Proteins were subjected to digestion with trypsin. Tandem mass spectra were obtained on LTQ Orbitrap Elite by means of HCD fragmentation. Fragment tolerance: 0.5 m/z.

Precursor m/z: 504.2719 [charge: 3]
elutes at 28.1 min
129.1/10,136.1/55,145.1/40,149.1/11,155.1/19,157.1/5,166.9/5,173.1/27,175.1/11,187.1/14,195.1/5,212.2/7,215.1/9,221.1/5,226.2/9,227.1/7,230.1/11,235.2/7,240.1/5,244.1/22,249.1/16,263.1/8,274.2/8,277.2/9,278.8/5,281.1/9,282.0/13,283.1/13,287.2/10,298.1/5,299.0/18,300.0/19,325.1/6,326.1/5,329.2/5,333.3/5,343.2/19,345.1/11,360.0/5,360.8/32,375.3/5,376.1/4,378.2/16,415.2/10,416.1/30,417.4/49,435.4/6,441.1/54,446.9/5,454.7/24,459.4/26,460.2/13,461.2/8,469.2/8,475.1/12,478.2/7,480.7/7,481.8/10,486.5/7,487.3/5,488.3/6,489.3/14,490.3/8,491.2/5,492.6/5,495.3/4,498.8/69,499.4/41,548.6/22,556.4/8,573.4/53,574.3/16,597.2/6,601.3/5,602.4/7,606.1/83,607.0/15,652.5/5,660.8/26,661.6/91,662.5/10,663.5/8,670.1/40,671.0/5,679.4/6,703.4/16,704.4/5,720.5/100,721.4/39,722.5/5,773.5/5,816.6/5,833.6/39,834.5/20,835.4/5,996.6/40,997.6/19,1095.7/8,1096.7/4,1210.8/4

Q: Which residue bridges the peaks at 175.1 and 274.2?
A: The gap is 99.1, which matches valine (V), residue mass 99.1.

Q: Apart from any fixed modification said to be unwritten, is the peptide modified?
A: No, nothing to report.

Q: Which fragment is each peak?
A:
  175.1 y1 +R
  274.2 y2 +V
  459.4 y4 +GK
  573.4 y5 +N
  287.2 y5(2+)
  360.8 y6(2+) +F
  833.6 y7 +L
  417.4 y7(2+)
  996.6 y8 +Y
  1095.7 y9 +V
  548.6 y9(2+)
  1210.8 y10 +D
  606.1 y10(2+)
  670.1 y11(2+) +Q
  173.1 b2 +AT
  416.1 b4 +QD
  157.1 y1-H2O
  556.4 y5-NH3
  703.4 y6-NH3
  816.6 y7-NH3
  155.1 b2-H2O
  283.1 b3-H2O
  145.1 a2
  720.5 y6 or y12(2+)
  136.1 imm. Y
  574.3 y5 iso1
  704.4 y6-NH3 iso1
  834.5 y7 iso1
  997.6 y8 iso1
  1096.7 y9 iso1

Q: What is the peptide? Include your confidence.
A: ATQDVYLFNGKVR
Est. probability: 0.99